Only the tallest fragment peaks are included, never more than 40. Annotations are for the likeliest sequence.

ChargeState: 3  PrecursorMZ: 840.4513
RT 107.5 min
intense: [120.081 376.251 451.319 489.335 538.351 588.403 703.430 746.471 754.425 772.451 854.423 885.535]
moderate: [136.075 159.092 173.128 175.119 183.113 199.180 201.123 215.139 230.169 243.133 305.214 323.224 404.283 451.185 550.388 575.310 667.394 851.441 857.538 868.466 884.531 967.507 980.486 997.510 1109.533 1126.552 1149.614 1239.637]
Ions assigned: 451.32 is y1 +K(tmtpro) | 538.35 is y2 +S | 667.39 is y3 +E | 754.43 is y4 +S | 868.47 is y5 +N | 997.51 is y6 +E | 1126.55 is y7 +E | 1239.64 is y8 +I | 376.25 is b1 +(tmtpro)-A | 489.34 is b2 +I | 588.40 is b3 +V | 703.43 is b4 +D | 854.42 is b5 +C(triox) | 967.51 is b6 +I | 851.44 is y5-NH3 | 980.49 is y6-NH3 | 1109.53 is y7-NH3 | 1149.61 is b8-H2O | 173.13 is internal IS-CO | 183.11 is internal IS-H2O | 201.12 is internal IS | 215.14 is internal IE-CO | 243.13 is internal IE | 305.21 is tag ion
Candidate peptides:
#1 (tmtpro)-AIVDC(triox)IISIIEENSESK(tmtpro) (0.90)
Theoretical neutral mass: 2518.3333 Da | Matched intensity: 64% | Taxon: Homo sapiens | Precursor neutral mass: 2518.332 Da | Stretches of unproven order: I7-I9

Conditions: Species: Homo sapiens. The peptides result from digestion with trypsin. Tandem mass spectra were obtained on Orbitrap Exploris 480 by means of HCD fragmentation.